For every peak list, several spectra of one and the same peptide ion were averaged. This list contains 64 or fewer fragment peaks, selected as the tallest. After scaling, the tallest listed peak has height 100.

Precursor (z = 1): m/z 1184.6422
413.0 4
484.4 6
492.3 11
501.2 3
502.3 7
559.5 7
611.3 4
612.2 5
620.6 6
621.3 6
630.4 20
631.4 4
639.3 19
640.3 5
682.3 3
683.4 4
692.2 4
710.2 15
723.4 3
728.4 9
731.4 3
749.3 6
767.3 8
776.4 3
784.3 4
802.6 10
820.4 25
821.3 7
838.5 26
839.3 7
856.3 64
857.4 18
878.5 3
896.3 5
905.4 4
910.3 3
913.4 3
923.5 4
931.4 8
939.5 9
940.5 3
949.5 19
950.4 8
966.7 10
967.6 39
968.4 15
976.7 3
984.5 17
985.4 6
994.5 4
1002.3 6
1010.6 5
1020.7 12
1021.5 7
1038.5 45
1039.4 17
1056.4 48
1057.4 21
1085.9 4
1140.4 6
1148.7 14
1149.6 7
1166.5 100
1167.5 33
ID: VTKPEAGHFAK
Conf.: 0.99
Molecular formula: C54H85N15O15
Calculated monoisotopic mass: 1183.6350 Da
Intensity explained: 55%
Protein: Large ribosomal subunit protein uL3 (rplC, P60438)
Position in protein: 60-70
Stretches of unproven order: V1-T2, P4-E5, A6-H8
Interpreted peaks:
m/z 1166.5: p-H2O
m/z 856.3: y8
m/z 1038.5: b10
m/z 967.6: b9
m/z 838.5: y8-H2O
m/z 820.4: b8
m/z 630.4: y6
m/z 949.5: b9-H2O
m/z 857.4: y8 M+1
m/z 1039.4: b10 M+1
m/z 984.5: y9
m/z 968.4: b9 M+1
m/z 1020.7: b10-H2O
m/z 939.5: a9
m/z 950.4: b9-H2O M+1
m/z 821.3: b8 M+1
m/z 985.4: y9 M+1
m/z 631.4: y6 M+1

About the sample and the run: The sample material stems from Escherichia coli. MS/MS fragmentation: CID. Expect fragment mass errors of up to 0.5 m/z.